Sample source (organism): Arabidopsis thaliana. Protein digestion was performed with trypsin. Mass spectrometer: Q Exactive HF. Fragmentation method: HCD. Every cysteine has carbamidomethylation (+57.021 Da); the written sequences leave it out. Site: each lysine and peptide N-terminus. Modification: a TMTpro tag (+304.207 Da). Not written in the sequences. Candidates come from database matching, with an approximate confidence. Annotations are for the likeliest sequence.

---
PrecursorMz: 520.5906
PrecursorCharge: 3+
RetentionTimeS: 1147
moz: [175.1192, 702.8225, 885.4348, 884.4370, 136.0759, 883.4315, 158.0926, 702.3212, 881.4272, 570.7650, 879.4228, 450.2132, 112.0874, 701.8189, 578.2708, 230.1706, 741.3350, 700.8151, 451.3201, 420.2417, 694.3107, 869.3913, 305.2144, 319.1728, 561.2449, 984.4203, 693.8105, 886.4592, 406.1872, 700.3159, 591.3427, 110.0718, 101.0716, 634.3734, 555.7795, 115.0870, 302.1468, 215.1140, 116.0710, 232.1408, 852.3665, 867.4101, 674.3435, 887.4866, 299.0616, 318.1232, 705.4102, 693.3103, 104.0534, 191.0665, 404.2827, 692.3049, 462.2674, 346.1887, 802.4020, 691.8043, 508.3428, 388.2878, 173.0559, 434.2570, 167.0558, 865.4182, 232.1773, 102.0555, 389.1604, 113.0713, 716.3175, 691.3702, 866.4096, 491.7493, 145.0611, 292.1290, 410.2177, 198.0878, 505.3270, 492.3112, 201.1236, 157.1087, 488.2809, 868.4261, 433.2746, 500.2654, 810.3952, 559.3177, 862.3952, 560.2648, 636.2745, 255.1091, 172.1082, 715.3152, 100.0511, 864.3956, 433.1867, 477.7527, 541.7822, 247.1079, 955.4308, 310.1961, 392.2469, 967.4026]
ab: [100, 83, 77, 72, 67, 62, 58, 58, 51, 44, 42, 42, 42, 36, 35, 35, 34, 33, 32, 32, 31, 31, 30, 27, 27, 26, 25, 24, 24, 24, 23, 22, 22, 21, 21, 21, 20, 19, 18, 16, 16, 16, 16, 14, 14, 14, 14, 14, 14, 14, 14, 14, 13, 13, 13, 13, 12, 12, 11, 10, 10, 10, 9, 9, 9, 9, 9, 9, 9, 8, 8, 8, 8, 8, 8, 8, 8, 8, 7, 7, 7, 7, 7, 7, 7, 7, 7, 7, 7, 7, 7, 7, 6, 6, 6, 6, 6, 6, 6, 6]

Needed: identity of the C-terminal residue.
Arginine (R)

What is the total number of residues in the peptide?
Residues: 10.

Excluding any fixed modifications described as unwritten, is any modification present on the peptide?
None to report.

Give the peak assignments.
175.12 = y1 +R, 232.14 = y2 +G, 319.17 = y3 +S, 450.21 = y4 +M, 578.27 = y5 +Q, 741.34 = y6 +Y, 869.39 = y7 +Q, 984.42 = y8 +D, 570.77 = y9++ +R, 420.24 = b1 +D, 691.37 = b3 +RD, 346.19 = b3++, 410.22 = b4++ +Q, 491.75 = b5++ +Y, 555.78 = b6++ +Q, 157.11 = y1-H2O, 158.09 = y1-NH3, 215.11 = y2-NH3, 302.15 = y3-NH3, 433.19 = y4-NH3, 560.26 = y5-H2O, 561.24 = y5-NH3, 852.37 = y7-NH3, 967.40 = y8-NH3, 559.32 = b2-NH3, 674.34 = b3-NH3, 802.40 = b4-NH3, 392.25 = a1, 101.07 = immonium Q, 104.05 = immonium M, 112.09 = immonium R-NH3, 136.08 = immonium Y, 305.21 = intact tag

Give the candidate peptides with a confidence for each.
DRDQYQMSGR
P(correct): 99%
Lower-ranked matches: nothing close

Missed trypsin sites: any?
Missed cleavage count: 1; located after R2.

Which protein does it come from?
Oleosin 18.5 kDa (At4g25140, P29525), residues 24 to 33; number of other genes with the same peptide: 1.

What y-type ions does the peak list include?
y1, y2, y3, y4, y5, y6, y7, y8 and y9.